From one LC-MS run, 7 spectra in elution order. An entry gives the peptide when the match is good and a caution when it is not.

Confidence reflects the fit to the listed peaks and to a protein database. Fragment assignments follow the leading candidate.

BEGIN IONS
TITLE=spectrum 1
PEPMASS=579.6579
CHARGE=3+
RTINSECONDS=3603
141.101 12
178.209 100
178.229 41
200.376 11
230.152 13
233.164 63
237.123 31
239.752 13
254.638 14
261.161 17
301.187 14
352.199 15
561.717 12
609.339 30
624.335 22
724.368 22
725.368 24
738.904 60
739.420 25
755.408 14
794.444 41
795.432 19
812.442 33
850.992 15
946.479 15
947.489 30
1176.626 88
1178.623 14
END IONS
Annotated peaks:
1176.626,y9
233.164,a2
738.904,y12²⁺
812.442,y13²⁺
609.339,y4
724.368,y5
261.161,b2
301.187,ATK internal
Candidate: LFATKPELLDYK[+114.0429]GK - 90%
Precursor mass error: +0.6 ppm
Intensity explained: 41%
Bond coverage: 5 of 13
Protein: Zinc finger MYM-type protein 4 (ZMYM4, Q5VZL5)
Organism: Homo sapiens
Neutral mass: 1735.952 Da
Order taken from the database: A3-K5, P6-L9, Y11-K14

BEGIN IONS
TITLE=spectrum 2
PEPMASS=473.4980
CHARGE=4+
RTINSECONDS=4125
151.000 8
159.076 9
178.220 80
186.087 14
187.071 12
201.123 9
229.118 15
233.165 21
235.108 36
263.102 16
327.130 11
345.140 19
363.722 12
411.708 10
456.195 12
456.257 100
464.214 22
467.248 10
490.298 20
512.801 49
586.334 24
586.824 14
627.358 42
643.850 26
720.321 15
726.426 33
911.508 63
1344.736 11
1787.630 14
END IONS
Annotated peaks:
456.257,y7²⁺
911.508,y7
512.801,y8²⁺
627.358,y4
235.108,DF-CO internal
726.426,y5
643.850,y10²⁺
586.334,y9²⁺
490.298,y3
345.140,b4
263.102,DF internal
720.321,b7
229.118,ID internal
186.087,GQ internal
187.071,GE internal
363.722,y5²⁺
327.130,b4-H2O
201.123,ID-CO internal
159.076,b2
Candidate: TGEGFIDFIGQVHK[+114.0429]TK - 99%
Precursor mass error: -0.4 ppm
Intensity explained: 72%
Bond coverage: 9 of 15
Protein: Receptor-type tyrosine-protein phosphatase F (PTPRF, P10586)
Organism: Homo sapiens
Neutral mass: 1889.963 Da
Order taken from the database: T1-G2, E3-G4, F5-I6, G10-Q11, K14-K16

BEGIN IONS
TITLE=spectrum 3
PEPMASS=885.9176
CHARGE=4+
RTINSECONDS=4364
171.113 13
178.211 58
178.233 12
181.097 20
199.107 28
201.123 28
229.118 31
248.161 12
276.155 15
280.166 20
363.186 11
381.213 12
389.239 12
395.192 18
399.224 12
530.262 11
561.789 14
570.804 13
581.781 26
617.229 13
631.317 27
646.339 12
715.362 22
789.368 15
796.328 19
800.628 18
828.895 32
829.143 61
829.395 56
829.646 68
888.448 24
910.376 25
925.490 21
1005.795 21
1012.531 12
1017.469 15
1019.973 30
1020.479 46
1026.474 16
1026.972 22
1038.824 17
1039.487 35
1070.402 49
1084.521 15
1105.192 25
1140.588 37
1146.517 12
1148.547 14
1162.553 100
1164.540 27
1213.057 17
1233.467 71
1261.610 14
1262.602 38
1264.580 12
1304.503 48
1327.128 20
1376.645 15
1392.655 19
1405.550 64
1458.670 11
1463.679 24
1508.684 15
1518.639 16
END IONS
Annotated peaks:
1162.553,y9
829.646,y28⁴⁺ M+3
829.143,y28⁴⁺ M+1
829.395,y28⁴⁺ M+2
1020.479,y17²⁺ M+1
1262.602,y21²⁺
1039.487,b18²⁺
828.895,y28⁴⁺
229.118,b2
1019.973,y17²⁺
201.123,a2
631.317,y10²⁺
581.781,y9²⁺
1463.679,y12
1005.795,y25³⁺
1213.057,y20²⁺
1038.824,y26³⁺
1017.469,b9
276.155,y2
1376.645,y11
1261.610,y10
1148.547,y19²⁺
646.339,y5
389.239,y3
399.224,PTVT internal
530.262,PTVTM internal
Candidate: IDPTVTMMQVEEKPDVTYSDVGGC[+57.0215]K[+114.0429]EQIEK - 90%
Precursor mass error: -1.6 ppm
Intensity explained: 47%
Bond coverage: 14 of 29
Protein: 26S proteasome regulatory subunit 7 (PSMC2, P35998)
Organism: Homo sapiens
Neutral mass: 3539.641 Da
Order taken from the database: I1-D2, P3-T4, T6-Q9, E12-K13, P14-Y18, G22-K25, E26-Q27, E29-K30

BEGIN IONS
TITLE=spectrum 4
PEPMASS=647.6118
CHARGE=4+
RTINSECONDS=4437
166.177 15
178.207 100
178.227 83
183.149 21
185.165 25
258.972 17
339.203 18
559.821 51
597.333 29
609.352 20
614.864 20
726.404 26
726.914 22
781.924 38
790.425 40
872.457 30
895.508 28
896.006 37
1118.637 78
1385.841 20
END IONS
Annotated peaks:
1118.637,y8
559.821,y8²⁺
790.425,y12²⁺
781.924,y12-NH3²⁺
896.006,y14²⁺ M+1
597.333,y14³⁺
895.508,y14²⁺
726.404,y11²⁺
185.165,a2
609.352,y9²⁺
339.203,PIQ internal
Candidate: VLQALGSEPIQYAVPVVK[+114.0429]YDRK - 45%; alternatively VLQALGSEPIQYAVPVVKYDRK[+114.0429] - 15%; alternatively anything else - 40%
The site of the modification is ambiguous.
Neutral mass: 2586.418 Da

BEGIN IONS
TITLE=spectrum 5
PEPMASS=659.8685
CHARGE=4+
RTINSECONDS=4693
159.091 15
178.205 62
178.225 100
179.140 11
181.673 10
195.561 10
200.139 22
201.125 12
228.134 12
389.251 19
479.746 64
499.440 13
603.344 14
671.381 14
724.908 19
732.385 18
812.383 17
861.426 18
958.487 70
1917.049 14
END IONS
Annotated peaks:
958.487,y7
479.746,y7²⁺
200.139,a2
724.908,b14-H2O²⁺
389.251,y2
861.426,y6
732.385,y5
812.383,PEEDVK[+114.0429] internal
603.344,y4
228.134,b2
Candidate: QVALADAILINKTDLVPEEDVK[+114.0429]K - 85%; alternatively QVALADAILINKTDLVPEEDVKK[+114.0429] - 5%
The site of the modification is ambiguous.
Precursor mass error: +0.6 ppm
Intensity explained: 51%
Bond coverage: 6 of 22
Neutral mass: 2635.445 Da
Order taken from the database: Q1-V2, A3-V16, D20-V21, K22-K23

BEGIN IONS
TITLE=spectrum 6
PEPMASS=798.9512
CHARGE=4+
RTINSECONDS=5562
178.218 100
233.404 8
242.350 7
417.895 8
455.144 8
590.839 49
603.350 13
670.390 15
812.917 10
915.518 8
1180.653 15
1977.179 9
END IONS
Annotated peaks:
590.839,y14²⁺
1180.653,y14
670.390,b6
603.350,y7
915.518,y11
Candidate: VGK[+114.0429]AVTPPMPLLTPATPGGLPPAAAVAAAAATAK - 60%; alternatively anything else - 40%
Neutral mass: 3191.776 Da

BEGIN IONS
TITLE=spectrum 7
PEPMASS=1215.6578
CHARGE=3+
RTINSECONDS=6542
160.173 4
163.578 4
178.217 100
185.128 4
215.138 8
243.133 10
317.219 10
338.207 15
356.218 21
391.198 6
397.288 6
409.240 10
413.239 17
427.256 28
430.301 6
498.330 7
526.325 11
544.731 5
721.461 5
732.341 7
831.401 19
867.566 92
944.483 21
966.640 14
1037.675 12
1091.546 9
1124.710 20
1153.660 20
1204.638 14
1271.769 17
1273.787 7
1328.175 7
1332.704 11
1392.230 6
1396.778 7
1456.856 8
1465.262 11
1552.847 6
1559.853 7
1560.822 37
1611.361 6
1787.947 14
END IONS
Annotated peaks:
867.566,y8
427.256,b4
356.218,b3
1124.710,y11
831.401,PDNYK[+114.0429]V internal
1271.769,y12
338.207,b3-H2O
1787.947,y18
966.640,y9
1037.675,y10
526.325,b5
243.133,b2
409.240,b4-H2O
317.219,y3
215.138,a2
1456.856,y14
498.330,a5
430.301,y4
185.128,LA internal
Candidate: ELLAVPDNYK[+114.0429]VIFLQGGGC[+57.0215]GQFSAVPLNLIGLK - 90%
Precursor mass error: +2.2 ppm
Intensity explained: 50%
Bond coverage: 13 of 32
Protein: Phosphoserine aminotransferase (PSAT1, Q9Y617)
Organism: Homo sapiens
Neutral mass: 3643.952 Da
Order taken from the database: E1-L2, P6-Q15, G16-C19, G20-Q21, P26-L29, G31-K33

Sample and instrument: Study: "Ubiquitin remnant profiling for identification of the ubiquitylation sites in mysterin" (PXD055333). The sample was obtained from Homo sapiens. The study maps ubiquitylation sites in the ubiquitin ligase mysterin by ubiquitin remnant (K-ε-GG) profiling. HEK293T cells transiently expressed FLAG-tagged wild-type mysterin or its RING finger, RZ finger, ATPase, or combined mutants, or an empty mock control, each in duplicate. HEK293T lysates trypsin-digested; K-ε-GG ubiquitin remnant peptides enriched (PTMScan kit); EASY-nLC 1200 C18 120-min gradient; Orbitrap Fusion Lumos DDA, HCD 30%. Recorded for this sample: strain: HEK293T; material: cells; genotype: mysterin RING finger mutant (H4014N) overexpression; extract: K-ε-GG ubiquitin remnant peptide enrichment. Digestion enzyme: trypsin. Spectra were recorded on Orbitrap Fusion Lumos using HCD fragmentation.